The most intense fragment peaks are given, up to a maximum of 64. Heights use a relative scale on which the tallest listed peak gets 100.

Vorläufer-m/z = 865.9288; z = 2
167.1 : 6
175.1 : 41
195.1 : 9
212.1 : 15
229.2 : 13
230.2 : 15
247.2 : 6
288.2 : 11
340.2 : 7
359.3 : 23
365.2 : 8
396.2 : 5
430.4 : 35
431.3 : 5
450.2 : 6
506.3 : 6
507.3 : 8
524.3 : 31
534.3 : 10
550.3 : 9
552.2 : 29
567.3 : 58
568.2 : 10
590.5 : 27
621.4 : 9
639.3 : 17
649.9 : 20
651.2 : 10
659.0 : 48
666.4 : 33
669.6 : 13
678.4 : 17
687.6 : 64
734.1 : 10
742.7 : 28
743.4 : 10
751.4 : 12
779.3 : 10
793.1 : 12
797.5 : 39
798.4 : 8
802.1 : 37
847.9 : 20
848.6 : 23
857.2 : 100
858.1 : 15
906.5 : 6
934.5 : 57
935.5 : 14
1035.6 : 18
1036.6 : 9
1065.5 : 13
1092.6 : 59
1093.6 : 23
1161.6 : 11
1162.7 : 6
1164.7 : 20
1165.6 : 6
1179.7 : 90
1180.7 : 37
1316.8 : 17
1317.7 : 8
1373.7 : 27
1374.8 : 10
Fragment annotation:
175.1 y1
212.1 b3-H2O
230.2 b3
288.2 y2
340.2 b4-H2O
359.3 y3
430.4 y4
431.3 y4 13C
524.3 a6 or b11-H2O^2+
534.3 b6-H2O
550.3 y5-NH3
552.2 b6
567.3 y5
568.2 y5 13C
590.5 y11^2+
621.4 b7-H2O
639.3 b7
649.9 y12-H2O^2+
659.0 y12^2+
666.4 y6
687.6 y13^2+
751.4 y14^2+
779.3 b9-H2O
793.1 y15-H2O^2+
797.5 y7
798.4 y7 13C
802.1 y15^2+
857.2 p-H2O^2+
906.5 a10
934.5 y8
935.5 y8 13C
1035.6 y9
1036.6 y9 13C
1065.5 b11
1092.6 y10
1093.6 y10 13C
1161.6 y11-H2O
1164.7 b12
1165.6 b12 13C
1179.7 y11
1180.7 y11 13C
1316.8 y12
1317.7 y12 13C
1373.7 y13
1374.8 y13 13C
Top hit: GATQGHSGTHMVHAALR [0.99]
Mods: none
Theoretical neutral mass: 1729.8431 Da
Precursor error: -0.0 ppm
Taxon: Mycolicibacterium smegmatis
Measured neutral mass: 1729.843 Da

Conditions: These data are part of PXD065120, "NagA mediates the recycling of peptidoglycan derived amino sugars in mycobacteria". Species of origin: Mycolicibacterium smegmatis. Sample details: material: whole cells; medium: Middlebrook 7H9; time: mid-exponential phase (OD600 0.8); genotype: wild type. Digestion of the proteins employed trypsin. Instrument = Orbitrap Fusion. Fragment tolerance: 0.5 m/z.